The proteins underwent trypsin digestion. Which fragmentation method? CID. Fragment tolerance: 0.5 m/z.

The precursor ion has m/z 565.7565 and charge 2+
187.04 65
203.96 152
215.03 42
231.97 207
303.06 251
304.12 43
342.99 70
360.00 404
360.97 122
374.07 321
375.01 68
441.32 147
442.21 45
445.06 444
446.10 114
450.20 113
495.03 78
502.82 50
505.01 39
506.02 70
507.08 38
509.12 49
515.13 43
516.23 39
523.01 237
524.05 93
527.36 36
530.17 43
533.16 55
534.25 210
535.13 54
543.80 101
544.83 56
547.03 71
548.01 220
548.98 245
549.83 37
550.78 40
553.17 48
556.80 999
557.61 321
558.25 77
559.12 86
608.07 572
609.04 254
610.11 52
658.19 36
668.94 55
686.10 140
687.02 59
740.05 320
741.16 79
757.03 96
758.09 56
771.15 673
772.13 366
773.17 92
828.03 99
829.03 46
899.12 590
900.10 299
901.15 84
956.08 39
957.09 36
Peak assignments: 203.96 = a2, 231.97 = b2, 303.06 = y3, 342.99 = b3-NH3, 360.00 = b3, 360.97 = b3 isotope, 374.07 = y4, 375.01 = y4 isotope, 445.06 = y5, 446.10 = y5 isotope, 450.20 = y8^2+, 495.03 = a4, 505.01 = b4-H2O, 506.02 = b4-NH3, 523.01 = b4, 524.05 = b4 isotope, 556.80 = precursor-H2O^2+, 608.07 = y6, 609.04 = y6 isotope, 686.10 = b5, 687.02 = b5 isotope, 757.03 = b6, 758.09 = b6 isotope, 771.15 = y7, 772.13 = y7 isotope, 899.12 = y8, 900.10 = y8 isotope
Interpretation: C[Carbamidomethyl]AQYYAAGAR
Reliability: 0.99
Other candidates: none
PTMs: carbamidomethylation on C1; Chemical formula: C48H71N15O15S; Theoretical neutral mass: 1129.4975 Da; Error: +0.9 ppm; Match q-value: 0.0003; Residues whose order the peaks leave open: C1-A2, G8-R10